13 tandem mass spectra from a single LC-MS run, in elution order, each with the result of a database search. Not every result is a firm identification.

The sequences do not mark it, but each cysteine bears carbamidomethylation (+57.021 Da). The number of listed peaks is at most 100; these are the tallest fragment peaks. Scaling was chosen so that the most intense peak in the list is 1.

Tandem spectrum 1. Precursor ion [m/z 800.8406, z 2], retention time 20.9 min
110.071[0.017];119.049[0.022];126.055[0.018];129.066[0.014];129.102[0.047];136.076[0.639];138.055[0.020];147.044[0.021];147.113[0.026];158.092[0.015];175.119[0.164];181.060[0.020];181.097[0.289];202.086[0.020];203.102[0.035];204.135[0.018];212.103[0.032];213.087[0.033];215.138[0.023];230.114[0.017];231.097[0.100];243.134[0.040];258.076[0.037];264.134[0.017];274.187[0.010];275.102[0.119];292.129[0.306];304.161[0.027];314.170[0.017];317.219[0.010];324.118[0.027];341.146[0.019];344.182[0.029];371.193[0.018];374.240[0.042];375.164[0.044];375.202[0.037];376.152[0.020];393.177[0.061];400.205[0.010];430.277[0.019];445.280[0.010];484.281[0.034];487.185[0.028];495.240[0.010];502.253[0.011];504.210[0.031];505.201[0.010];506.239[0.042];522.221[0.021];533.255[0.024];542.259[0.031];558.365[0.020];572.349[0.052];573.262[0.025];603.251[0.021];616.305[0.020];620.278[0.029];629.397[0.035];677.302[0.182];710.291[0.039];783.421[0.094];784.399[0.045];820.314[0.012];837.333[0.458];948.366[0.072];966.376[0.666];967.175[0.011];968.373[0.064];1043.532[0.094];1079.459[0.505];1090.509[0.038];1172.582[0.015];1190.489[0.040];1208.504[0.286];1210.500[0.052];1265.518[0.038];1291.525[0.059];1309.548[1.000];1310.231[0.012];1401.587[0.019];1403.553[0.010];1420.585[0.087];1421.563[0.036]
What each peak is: 175.119 [y_1+], 304.161 [y_2+], 375.202 [y_3+], 506.239 [y_4+], 620.278 [y_5+], 677.302 [y_6+], 837.333 [y_7+], 966.376 [y_8+], 1079.459 [y_9+], 1208.504 [y_10+], 1309.548 [y_11+], 292.129 [b_2+], 393.177 [b_3+], 522.221 [b_4+], 158.092 [y_1-NH3+], 603.251 [y_5-NH3+], 820.314 [y_7-NH3+], 948.366 [y_8-H2O+], 1190.489 [y_10-H2O+], 1420.585 [y_12-NH3+], 275.102 [b_2-NH3+], 375.164 [b_3-H2O+], 376.152 [b_3-NH3+], 504.210 [b_4-H2O+], 264.134 [a_2+], 203.102 [internal TE-CO], 212.103 [internal QT-H2O], 213.087 [internal TE-H2O], 215.138 [internal EI-CO], 230.114 [internal QT], 231.097 [internal TE], 243.134 [internal EI], 344.182 [internal TEI], 136.076 [Imm-Y]
Possible identities:
1. YQTEIECGNMAER: 99%
Theoretical neutral mass: 1599.6657 Da
Explained intensity: 76%
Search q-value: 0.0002
Protein: MICOS complex subunit MIC60 (408548, A0A7M7LQI1)
Taxon: Apis mellifera

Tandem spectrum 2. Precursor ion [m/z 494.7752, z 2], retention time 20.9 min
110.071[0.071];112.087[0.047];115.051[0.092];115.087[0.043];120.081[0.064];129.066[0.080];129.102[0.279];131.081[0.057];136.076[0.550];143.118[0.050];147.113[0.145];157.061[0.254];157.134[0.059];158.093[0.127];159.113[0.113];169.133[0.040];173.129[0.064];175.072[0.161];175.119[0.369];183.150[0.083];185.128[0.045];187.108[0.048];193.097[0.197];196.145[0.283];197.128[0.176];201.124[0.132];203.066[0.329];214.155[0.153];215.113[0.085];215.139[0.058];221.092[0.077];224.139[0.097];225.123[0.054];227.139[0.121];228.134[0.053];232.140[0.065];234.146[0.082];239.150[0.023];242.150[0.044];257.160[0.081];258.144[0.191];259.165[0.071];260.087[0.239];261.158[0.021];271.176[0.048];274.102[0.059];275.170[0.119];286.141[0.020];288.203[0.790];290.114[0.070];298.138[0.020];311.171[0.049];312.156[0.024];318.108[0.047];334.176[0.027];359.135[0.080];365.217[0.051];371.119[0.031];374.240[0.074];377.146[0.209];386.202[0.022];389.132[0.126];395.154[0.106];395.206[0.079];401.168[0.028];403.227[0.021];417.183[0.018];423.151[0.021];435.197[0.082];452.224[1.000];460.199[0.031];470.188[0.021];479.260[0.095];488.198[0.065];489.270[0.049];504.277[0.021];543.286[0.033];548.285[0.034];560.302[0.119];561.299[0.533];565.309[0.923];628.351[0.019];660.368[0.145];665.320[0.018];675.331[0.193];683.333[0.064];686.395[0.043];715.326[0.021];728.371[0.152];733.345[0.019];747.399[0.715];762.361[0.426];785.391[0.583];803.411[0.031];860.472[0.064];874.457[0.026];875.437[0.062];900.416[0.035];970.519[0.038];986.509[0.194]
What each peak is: 175.119 [y_1+], 288.203 [y_2+], 403.227 [y_3+], 504.277 [y_4+], 561.299 [y_5+], 660.368 [y_6+], 747.399 [y_7+], 242.150 [b_2+], 158.093 [y_1-NH3+], 271.176 [y_2-NH3+], 386.202 [y_3-NH3+], 543.286 [y_5-H2O+], 224.139 [b_2-H2O+], 225.123 [b_2-NH3+], 311.171 [b_3-H2O+], 312.156 [b_3-NH3+], 683.333 [b_7-H2O+], 214.155 [a_2+], 258.144 [internal VGT], 274.102 [internal GTD], 112.087 [Imm-R-NH3]
Possible identities:
1. QLSVGTDLR: 99%
Theoretical neutral mass: 987.5349 Da
Explained intensity: 27%
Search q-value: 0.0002
Protein: Uncharacterized protein LOC408696 (408696, A0A7M7RB67)
Taxon: Apis mellifera
Probable co-eluting peptide: SDGFDKYR, charge 2, m/z 494.23; its peaks: 203.066 [b_2+], 260.087 [b_3+], 728.371 [y_5+], 785.391 [y_6+], 900.416 [y_7+]

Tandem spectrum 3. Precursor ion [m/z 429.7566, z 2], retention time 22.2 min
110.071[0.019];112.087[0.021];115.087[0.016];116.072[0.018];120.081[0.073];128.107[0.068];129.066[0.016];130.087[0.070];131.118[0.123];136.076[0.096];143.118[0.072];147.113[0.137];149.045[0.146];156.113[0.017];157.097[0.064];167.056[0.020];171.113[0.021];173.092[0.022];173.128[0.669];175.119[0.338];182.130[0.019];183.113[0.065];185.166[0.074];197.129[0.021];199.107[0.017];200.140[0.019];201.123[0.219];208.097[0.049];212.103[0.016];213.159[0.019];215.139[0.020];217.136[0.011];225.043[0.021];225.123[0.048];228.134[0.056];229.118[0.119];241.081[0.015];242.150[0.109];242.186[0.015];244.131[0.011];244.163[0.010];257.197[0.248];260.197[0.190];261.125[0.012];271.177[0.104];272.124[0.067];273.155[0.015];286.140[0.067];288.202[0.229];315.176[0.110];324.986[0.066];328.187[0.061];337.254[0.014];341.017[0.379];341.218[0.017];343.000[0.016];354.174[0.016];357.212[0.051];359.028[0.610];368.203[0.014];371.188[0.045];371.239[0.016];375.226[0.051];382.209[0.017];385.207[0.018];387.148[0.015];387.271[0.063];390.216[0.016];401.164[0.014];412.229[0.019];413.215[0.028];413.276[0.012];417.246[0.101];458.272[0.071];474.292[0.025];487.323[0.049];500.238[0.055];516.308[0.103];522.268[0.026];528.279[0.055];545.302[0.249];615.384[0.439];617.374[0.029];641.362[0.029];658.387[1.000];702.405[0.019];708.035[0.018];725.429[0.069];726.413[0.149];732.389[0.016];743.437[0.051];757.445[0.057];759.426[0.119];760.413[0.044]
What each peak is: 175.119 [y_1+], 288.202 [y_2+], 417.246 [y_3+], 545.302 [y_4+], 273.155 [y_4++], 658.387 [y_5+], 201.123 [b_2+], 271.177 [y_2-NH3+], 528.279 [y_4-NH3+], 641.362 [y_5-NH3+], 183.113 [b_2-H2O+], 173.128 [a_2+], 341.218 [internal VLQ], 112.087 [Imm-R-NH3]
Possible identities:
1. TVLQELR: 99%
Theoretical neutral mass: 857.4971 Da
Explained intensity: 37%
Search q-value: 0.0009
Protein: Ubiquitin-conjugating enzyme E2 variant 2 (409920, A0A7M7R6N8)
Taxon: Apis mellifera

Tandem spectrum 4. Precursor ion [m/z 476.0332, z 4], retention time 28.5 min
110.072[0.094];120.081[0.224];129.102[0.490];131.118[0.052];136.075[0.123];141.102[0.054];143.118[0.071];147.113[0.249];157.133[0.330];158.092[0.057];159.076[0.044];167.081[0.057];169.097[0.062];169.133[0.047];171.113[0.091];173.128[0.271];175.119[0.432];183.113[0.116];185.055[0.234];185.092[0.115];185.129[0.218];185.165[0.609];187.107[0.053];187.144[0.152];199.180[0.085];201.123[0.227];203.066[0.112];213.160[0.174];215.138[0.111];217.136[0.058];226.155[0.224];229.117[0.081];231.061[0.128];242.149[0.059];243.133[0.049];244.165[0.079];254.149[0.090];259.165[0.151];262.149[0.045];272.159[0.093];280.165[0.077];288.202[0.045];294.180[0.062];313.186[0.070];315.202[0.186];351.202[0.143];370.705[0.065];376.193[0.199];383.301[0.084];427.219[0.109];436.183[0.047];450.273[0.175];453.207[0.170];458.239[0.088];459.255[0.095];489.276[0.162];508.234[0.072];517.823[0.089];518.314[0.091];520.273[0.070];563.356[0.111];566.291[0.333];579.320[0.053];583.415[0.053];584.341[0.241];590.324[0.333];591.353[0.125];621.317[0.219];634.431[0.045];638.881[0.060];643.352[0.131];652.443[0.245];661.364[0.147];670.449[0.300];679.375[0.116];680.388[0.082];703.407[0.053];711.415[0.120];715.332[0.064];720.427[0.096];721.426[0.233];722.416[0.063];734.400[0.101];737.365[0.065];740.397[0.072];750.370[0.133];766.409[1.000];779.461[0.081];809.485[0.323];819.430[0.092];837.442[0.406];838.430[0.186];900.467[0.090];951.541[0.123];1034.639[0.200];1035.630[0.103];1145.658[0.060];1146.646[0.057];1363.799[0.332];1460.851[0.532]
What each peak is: 147.113 [y_1+], 315.202 [y_3+], 584.341 [y_6+], 809.485 [y_8+], 1034.639 [y_10+], 517.823 [y_10++], 638.881 [y_12++], 1363.799 [y_13+], 1460.851 [y_14+], 213.160 [b_2+], 129.102 [y_1-H2O+], 201.123 [y_2-NH3+], 1145.658 [y_11-H2O+], 1146.646 [y_11-NH3+], 722.416 [y_14-NH3++], 720.427 [b_7-H2O+], 185.165 [a_2+], 427.219 [internal PSLE]
Possible identities:
1. IVLDPSLEPKPKPATPAK: 98%
Theoretical neutral mass: 1900.1033 Da
Explained intensity: 27%
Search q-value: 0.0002
Protein: Synaptic vesicle membrane protein VAT-1 homolog-like isoform X1 (409207, A0A7M7H0J4)
Taxon: Apis mellifera
Probable co-eluting peptide: IASLLYDR, charge 2, m/z 475.77; its peaks: 175.119 [y_1+], 185.129 [b_2+], 272.159 [b_3+], 453.207 [y_3+], 566.291 [y_4+], 679.375 [y_5+], 766.409 [y_6+], 837.442 [y_7+]

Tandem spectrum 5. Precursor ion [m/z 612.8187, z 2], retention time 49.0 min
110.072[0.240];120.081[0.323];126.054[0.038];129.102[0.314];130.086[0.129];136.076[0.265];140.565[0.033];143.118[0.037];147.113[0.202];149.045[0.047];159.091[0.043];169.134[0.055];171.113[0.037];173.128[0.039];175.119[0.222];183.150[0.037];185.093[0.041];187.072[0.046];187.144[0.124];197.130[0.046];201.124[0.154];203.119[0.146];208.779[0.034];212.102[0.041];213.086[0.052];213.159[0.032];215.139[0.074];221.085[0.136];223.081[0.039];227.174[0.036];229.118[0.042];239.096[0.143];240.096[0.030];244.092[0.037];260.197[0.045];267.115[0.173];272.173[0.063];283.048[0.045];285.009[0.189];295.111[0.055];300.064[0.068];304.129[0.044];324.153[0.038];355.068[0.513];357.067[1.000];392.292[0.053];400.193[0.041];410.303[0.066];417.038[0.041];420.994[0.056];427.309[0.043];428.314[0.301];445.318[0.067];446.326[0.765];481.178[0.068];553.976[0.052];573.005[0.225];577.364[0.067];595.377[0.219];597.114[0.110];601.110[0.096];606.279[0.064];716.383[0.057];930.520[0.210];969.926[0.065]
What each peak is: 147.113 [y_1+], 260.197 [y_2+], 716.383 [y_6+], 930.520 [y_8+], 295.111 [b_2+], 129.102 [y_1-H2O+], 130.086 [y_1-NH3+], 267.115 [a_2+], 120.081 [Imm-F]
Possible identities:
1. M(+15.99)FTIENNVLK: 90%
Theoretical neutral mass: 1223.6220 Da
Explained intensity: 18%
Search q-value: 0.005
Protein: Luciferin 4-monooxygenase isoform X1 (726362, A0A7M7FZS7)
Taxon: Apis mellifera

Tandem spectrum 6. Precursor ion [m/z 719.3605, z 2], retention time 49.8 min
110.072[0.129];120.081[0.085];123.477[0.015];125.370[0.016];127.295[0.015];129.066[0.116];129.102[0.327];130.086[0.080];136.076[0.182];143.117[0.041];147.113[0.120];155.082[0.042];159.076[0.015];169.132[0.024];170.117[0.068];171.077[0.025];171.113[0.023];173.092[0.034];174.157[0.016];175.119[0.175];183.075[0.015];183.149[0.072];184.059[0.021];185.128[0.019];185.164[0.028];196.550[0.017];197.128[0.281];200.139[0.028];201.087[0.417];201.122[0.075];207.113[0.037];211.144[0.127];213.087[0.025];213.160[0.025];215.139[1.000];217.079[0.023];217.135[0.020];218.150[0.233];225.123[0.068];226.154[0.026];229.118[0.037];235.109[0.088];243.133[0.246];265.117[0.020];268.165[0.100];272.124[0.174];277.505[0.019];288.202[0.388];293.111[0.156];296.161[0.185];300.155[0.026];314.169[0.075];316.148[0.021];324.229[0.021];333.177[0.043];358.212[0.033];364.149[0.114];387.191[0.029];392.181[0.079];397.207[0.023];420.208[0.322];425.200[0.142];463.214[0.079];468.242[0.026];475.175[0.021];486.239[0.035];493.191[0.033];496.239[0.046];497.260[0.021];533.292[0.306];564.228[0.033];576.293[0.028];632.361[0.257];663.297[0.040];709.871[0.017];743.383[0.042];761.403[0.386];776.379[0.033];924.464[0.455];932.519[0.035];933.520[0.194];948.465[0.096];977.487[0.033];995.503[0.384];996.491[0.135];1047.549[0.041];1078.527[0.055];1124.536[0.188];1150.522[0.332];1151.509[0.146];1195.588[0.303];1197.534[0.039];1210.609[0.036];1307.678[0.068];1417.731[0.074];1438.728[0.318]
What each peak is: 147.113 [y_1+], 218.150 [y_2+], 333.177 [y_3+], 420.208 [y_4+], 533.292 [y_5+], 632.361 [y_6+], 761.403 [y_7+], 924.464 [y_8+], 995.503 [y_9+], 1124.536 [y_10+], 1195.588 [y_11+], 243.133 [b_2+], 314.169 [b_3+], 129.102 [y_1-H2O+], 130.086 [y_1-NH3+], 200.139 [y_2-H2O+], 201.122 [y_2-NH3+], 316.148 [y_3-NH3+], 977.487 [y_9-H2O+], 225.123 [b_2-H2O+], 296.161 [b_3-H2O+], 425.200 [b_4-H2O+], 496.239 [b_5-H2O+], 215.139 [a_2+], 173.092 [internal AE-CO], 183.075 [internal AE-H2O], 185.128 [internal IA], 185.164 [internal VL-CO], 201.087 [internal AE], 207.113 [internal AY-CO], 213.160 [internal VL], 229.118 [internal EV], 235.109 [internal AY], 265.117 [internal YE-CO], 272.124 [internal AEA], 293.111 [internal YE], 364.149 [internal EAY], 392.181 [internal YEV], 493.191 [internal EAYE], 136.076 [Imm-Y]
Possible identities:
1. EIAEAYEVLSDAK: 99%
Theoretical neutral mass: 1436.7035 Da
Explained intensity: 63%
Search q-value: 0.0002
Protein: DnaJ protein homolog 1 (411071, A0A7M7GTA9)
Taxon: Apis mellifera

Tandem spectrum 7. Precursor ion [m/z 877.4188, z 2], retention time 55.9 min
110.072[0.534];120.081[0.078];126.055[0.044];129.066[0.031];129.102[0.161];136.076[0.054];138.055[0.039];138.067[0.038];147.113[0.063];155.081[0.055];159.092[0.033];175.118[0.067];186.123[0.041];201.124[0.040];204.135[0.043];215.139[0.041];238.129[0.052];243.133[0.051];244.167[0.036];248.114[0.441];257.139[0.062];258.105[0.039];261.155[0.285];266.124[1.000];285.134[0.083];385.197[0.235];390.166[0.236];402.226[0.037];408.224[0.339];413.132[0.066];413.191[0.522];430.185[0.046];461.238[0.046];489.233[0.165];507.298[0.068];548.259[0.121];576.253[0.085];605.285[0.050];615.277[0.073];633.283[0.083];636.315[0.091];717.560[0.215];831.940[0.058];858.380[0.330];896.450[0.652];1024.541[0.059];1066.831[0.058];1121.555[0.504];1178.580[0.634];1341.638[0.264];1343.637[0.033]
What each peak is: 147.113 [y_1+], 204.135 [y_2+], 261.155 [y_3+], 408.224 [y_4+], 507.298 [y_5+], 896.450 [y_8+], 1121.555 [y_11+], 1178.580 [y_12+], 1341.638 [y_13+], 129.066 [b_2+], 266.124 [b_3+], 413.191 [b_4+], 576.253 [b_5+], 633.283 [b_6+], 858.380 [b_9+], 129.102 [y_1-H2O+], 186.123 [y_2-H2O+], 248.114 [b_3-H2O+], 615.277 [b_6-H2O+], 238.129 [a_3+], 385.197 [a_4+], 548.259 [a_5+], 605.285 [a_6+], 155.081 [internal GP], 257.139 [internal HF-CO], 285.134 [internal HF], 390.166 [internal PYE], 489.233 [internal PYEV], 110.072 [Imm-H], 120.081 [Imm-F], 136.076 [Imm-Y]
Possible identities:
1. GAHFYGPGAPYEVFGGK: 99%
Theoretical neutral mass: 1752.8260 Da
Explained intensity: 87%
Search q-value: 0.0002
Protein: Membrane-associated progesterone receptor component 1 (413164, A0A7M7R8M4)
Taxon: Apis mellifera

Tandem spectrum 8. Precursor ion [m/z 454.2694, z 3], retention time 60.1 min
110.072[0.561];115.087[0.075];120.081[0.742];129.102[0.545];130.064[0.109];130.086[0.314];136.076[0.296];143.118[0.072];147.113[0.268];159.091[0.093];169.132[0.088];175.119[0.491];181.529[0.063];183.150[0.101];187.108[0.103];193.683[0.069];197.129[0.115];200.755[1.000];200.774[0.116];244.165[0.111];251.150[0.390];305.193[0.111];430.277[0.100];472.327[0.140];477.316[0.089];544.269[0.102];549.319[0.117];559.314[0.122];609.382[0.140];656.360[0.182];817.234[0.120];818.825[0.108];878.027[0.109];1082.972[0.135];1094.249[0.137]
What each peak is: 175.119 [y_1+], 430.277 [y_4+], 559.314 [y_5+], 656.360 [y_6+], 251.150 [b_2+], 477.316 [b_4+], 110.072 [Imm-H]
Possible identities:
1. HLLLIDPEGVVR: 99%
Theoretical neutral mass: 1359.7874 Da
Explained intensity: 26%
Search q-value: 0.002
Protein: SHC-transforming protein 1 isoform X1 (412172, A0A7M7H119)
Taxon: Apis mellifera

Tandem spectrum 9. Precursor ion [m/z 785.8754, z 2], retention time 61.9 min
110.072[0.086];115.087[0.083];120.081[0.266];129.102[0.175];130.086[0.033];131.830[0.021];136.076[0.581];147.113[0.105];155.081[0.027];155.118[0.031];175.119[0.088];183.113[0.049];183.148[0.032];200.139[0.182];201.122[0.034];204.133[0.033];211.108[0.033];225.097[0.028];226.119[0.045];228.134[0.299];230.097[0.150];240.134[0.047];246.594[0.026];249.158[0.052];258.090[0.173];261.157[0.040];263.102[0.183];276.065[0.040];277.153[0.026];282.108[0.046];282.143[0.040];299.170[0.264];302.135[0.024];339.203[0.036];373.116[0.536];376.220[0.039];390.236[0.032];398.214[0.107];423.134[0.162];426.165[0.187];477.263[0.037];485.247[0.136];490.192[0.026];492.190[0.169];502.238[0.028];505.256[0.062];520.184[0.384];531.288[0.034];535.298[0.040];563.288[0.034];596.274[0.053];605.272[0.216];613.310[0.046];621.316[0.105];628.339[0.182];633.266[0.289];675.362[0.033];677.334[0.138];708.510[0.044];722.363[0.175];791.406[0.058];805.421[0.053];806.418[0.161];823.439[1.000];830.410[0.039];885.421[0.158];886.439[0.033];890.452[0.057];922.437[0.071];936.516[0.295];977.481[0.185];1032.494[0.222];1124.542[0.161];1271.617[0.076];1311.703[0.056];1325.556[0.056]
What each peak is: 147.113 [y_1+], 204.133 [y_2+], 390.236 [y_4+], 477.263 [y_5+], 621.316 [y_7+], 722.363 [y_8+], 885.421 [y_9+], 1032.494 [y_10+], 263.102 [b_2+], 426.165 [b_3+], 129.102 [y_1-H2O+], 130.086 [y_1-NH3+], 120.081 [Imm-F], 136.076 [Imm-Y]
Possible identities:
1. FDYIFYTGSSSVGK: 99%
Theoretical neutral mass: 1569.7351 Da
Explained intensity: 24%
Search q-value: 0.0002
Protein: Aldehyde dehydrogenase (LOC411822, A0A7M7MNI1)
Taxon: Apis mellifera
Probable co-eluting peptide: NLAFFSTNAVEGTAK, charge 2, m/z 785.40; its peaks: 228.134 [b_2+], 299.170 [b_3+], 376.220 [y_4+], 505.256 [y_5+], 675.362 [y_7+], 890.452 [y_9+], 977.481 [y_10+], 1271.617 [y_12+]

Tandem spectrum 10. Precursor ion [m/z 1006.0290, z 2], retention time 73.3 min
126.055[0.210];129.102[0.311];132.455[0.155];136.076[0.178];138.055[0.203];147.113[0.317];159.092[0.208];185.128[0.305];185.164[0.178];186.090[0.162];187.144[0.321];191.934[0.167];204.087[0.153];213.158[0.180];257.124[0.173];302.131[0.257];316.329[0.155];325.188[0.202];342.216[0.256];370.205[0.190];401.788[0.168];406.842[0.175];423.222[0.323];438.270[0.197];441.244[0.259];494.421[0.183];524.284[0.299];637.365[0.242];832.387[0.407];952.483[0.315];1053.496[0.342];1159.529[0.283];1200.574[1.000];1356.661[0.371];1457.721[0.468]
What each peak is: 147.113 [y_1+], 423.222 [y_3+], 637.365 [y_5+], 952.483 [y_8+], 1200.574 [y_10+], 1356.661 [y_12+], 1457.721 [y_13+], 185.128 [b_2+], 129.102 [y_1-H2O+], 257.124 [internal GGAA]
Possible identities:
1. IALGGAATGVFTNNSTLFEK: 90%
Theoretical neutral mass: 2010.0422 Da
Explained intensity: 41%
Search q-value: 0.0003
Protein: Cytosol aminopeptidase (LOC552109, A0A7M7IS14)
Taxon: Apis mellifera

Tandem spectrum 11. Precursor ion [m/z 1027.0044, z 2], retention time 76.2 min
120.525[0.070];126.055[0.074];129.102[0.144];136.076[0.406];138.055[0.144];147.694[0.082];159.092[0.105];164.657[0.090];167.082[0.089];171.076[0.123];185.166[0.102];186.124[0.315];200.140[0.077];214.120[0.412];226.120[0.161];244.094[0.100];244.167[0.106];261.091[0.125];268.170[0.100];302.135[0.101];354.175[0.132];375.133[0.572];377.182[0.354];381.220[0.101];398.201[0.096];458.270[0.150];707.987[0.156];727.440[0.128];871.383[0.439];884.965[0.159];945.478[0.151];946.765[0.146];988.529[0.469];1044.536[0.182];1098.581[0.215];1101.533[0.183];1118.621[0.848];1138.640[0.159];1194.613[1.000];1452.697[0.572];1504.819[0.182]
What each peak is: 871.383 [y_8+], 1194.613 [y_11+], 1452.697 [y_14+], 261.091 [b_2+], 375.133 [b_3+], 136.076 [Imm-Y]
Possible identities:
1. MENILSGNPLLSYSSQSGR: 90%
Theoretical neutral mass: 2051.9946 Da
Explained intensity: 33%
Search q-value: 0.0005
Protein: Spliceosome-associated protein CWC15 homolog (408632, A0A7M7R4K4)
Taxon: Apis mellifera

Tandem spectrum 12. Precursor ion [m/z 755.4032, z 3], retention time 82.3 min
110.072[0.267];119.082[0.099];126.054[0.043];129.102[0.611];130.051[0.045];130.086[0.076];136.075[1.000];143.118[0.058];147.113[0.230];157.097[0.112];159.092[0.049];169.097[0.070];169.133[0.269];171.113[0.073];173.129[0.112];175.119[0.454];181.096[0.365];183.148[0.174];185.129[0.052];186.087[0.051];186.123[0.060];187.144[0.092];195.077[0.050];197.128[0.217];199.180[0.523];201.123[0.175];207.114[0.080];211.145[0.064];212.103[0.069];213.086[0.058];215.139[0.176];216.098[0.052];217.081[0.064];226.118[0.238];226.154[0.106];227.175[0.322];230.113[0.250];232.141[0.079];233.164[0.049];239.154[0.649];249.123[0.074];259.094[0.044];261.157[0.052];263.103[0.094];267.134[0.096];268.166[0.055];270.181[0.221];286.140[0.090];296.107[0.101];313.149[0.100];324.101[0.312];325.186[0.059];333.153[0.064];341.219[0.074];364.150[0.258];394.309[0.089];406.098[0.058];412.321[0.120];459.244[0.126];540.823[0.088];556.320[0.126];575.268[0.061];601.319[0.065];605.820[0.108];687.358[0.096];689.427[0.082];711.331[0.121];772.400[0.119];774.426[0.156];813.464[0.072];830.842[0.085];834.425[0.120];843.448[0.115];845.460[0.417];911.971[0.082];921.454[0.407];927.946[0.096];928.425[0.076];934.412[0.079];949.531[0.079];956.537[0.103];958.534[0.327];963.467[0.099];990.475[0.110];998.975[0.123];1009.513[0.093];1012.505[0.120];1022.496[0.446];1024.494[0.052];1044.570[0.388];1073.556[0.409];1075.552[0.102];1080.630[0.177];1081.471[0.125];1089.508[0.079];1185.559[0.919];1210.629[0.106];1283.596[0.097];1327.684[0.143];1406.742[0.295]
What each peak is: 175.119 [y_1+], 232.141 [y_2+], 556.320 [y_5+], 774.426 [y_7+], 845.460 [y_8+], 1210.629 [y_11+], 605.820 [y_11++], 1406.742 [y_13+], 230.113 [b_2+], 212.103 [b_2-H2O+], 213.086 [b_2-NH3+], 313.149 [b_3-H2O+], 110.072 [Imm-H]
Possible identities:
1. TQTLSIVDPVHDIAFAPNLGR: 99%
Theoretical neutral mass: 2263.1961 Da
Explained intensity: 15%
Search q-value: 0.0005
Protein: Nucleoporin SEH1 isoform X1 (413365, A0A7M7R6L2)
Taxon: Apis mellifera
Probable co-eluting peptide: YCYTSFLDFHR, charge 2, m/z 754.84; its peaks: 324.101 [b_2+], 459.244 [y_3+], 687.358 [y_5+], 834.425 [y_6+], 921.454 [y_7+]

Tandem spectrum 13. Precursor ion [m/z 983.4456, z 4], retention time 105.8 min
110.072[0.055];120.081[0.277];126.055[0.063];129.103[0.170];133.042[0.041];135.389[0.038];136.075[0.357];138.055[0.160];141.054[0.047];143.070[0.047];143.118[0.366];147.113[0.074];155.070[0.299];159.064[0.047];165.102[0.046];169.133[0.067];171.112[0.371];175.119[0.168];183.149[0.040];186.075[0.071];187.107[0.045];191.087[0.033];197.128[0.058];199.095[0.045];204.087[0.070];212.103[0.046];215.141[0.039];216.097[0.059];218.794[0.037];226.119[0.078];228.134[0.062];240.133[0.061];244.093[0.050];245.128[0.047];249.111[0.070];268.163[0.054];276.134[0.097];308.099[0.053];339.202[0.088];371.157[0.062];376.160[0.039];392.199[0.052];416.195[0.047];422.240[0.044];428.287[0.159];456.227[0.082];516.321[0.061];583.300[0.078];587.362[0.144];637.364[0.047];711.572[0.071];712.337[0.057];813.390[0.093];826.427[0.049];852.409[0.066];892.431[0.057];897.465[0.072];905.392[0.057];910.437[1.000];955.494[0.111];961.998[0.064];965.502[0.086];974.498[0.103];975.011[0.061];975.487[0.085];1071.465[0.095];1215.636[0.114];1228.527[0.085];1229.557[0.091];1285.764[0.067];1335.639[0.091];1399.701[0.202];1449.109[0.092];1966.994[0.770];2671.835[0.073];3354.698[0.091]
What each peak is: 175.119 [y_1+], 583.300 [y_4+], 712.337 [y_5+], 813.390 [y_6+], 910.437 [y_7+], 1228.527 [y_10+], 1449.109 [y_25++], 171.112 [b_2+], 892.431 [y_7-H2O+], 339.202 [b_4-H2O+], 143.118 [a_2+], 110.072 [Imm-H], 120.081 [Imm-F], 133.042 [Imm-C(cam)]
Possible identities:
1. AVVSMFQSAIMQDSGSTIHHETDVMGTCPTEFNFR: 60%
2. something else: 40%

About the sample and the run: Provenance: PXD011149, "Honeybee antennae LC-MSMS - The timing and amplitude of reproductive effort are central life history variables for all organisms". Taxon: Apis mellifera. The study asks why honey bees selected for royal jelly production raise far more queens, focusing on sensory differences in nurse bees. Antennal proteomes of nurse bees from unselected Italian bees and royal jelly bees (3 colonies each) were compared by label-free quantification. The protease here was trypsin. Acquired on Q Exactive.